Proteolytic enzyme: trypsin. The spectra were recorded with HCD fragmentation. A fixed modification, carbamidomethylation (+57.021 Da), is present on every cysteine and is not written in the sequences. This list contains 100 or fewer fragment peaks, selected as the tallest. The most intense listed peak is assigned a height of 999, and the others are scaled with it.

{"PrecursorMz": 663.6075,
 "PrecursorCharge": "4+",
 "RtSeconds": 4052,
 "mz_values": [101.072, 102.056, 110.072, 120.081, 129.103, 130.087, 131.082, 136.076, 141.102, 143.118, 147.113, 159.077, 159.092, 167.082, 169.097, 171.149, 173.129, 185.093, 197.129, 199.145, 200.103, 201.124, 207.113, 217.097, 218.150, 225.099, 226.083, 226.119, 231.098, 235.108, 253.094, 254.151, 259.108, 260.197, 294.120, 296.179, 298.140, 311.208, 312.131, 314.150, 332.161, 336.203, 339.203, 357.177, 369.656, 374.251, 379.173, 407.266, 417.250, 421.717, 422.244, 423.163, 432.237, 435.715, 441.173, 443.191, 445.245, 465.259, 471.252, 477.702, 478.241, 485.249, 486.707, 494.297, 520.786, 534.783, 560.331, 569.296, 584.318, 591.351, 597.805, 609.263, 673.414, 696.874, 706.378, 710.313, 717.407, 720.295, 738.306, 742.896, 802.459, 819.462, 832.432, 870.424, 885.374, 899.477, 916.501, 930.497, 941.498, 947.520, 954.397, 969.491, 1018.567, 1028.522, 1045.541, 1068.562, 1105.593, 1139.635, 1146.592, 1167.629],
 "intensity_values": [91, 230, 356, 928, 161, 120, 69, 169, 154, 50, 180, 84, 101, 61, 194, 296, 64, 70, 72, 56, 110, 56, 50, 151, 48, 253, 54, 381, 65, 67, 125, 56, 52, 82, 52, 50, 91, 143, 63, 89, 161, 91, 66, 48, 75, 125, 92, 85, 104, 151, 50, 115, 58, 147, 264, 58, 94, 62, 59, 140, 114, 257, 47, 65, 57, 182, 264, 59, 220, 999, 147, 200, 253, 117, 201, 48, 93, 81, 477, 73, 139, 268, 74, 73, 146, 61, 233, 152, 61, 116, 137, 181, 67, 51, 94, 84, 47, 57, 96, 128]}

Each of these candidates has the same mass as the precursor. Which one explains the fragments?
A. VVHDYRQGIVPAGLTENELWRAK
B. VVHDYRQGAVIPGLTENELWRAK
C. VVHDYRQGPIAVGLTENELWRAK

VVHDYRQGIVPAGLTENELWRAK, choice A. Matched fragment ions of the b and y series: 19 for A, 15 for B and 15 for C.

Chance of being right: 99%
Peaks accounted for:
* 226.12 = b4 2+
* 110.07 = imm. H
* 171.15 = a2
* 560.33 = y4
* 673.41 = y5
* 916.50 = y7
* 102.06 = imm. E
* 584.32 = b10 2+
* 534.78 = b9 2+
* 147.11 = y1
* 136.08 = imm. Y
* 129.10 = y1-H2O
* 802.46 = y6
* 1167.63 = b10
* 374.25 = y3
* 130.09 = y1-NH3
* 696.87 = b13 2+
* 478.24 = b8 2+
* 159.09 = imm. W
* 1146.59 = y9
* 1045.54 = y8
* 336.20 = b3
* 101.07 = imm. Q
* 1068.56 = b9
* 742.90 = y13 2+
* 339.20 = int. PAGL
* 899.48 = y7-NH3
* 569.30 = int. PAGLTE
* 1139.64 = a10
* 199.15 = b2
* 201.12 = y2-NH3
* 1028.52 = y8-NH3
* 357.18 = int. NEL
* 218.15 = y2
Probable co-eluting peptide: SHSEPAEFSAQLDPSFIK (3+, m/z 663.99): b2 225.10, y2 260.20, b3 312.13, y3 407.27, b4 441.17, y4 494.30, y5 591.35, b6 609.26, y6 706.38, b7 738.31, y7 819.46, b8 885.37, y8 947.52, y10 1105.59